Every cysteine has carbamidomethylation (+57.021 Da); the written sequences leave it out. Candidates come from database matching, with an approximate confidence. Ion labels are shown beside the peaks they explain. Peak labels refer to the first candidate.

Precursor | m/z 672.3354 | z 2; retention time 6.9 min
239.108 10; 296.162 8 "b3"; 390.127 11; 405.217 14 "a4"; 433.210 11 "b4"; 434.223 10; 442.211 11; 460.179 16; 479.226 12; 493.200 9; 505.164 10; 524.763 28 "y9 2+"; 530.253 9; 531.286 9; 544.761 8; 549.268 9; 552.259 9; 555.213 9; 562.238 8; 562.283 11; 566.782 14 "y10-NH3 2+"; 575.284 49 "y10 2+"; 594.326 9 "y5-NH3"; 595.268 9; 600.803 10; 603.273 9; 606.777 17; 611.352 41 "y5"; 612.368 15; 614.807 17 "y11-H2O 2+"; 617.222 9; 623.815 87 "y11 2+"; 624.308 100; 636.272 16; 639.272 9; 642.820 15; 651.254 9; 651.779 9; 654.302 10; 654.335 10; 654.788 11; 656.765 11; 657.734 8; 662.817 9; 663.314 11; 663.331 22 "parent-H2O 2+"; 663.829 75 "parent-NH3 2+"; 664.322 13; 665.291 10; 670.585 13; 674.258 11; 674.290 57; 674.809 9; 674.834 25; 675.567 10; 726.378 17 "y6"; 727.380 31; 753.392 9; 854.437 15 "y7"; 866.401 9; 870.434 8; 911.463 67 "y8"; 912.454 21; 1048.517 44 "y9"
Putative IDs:
- PPTHGQDVHVTR | 99%
Calculated monoisotopic mass: 1342.6742 Da; Error: -13.3 ppm; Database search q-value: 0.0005; Precursor neutral mass: 1342.656 Da

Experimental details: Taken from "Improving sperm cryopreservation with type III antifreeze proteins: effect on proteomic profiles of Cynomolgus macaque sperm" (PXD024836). Experimental condition: organism: Macaca fascicularis; material: sperm. Digestion: trypsin. The measurements were made on timsTOF Pro.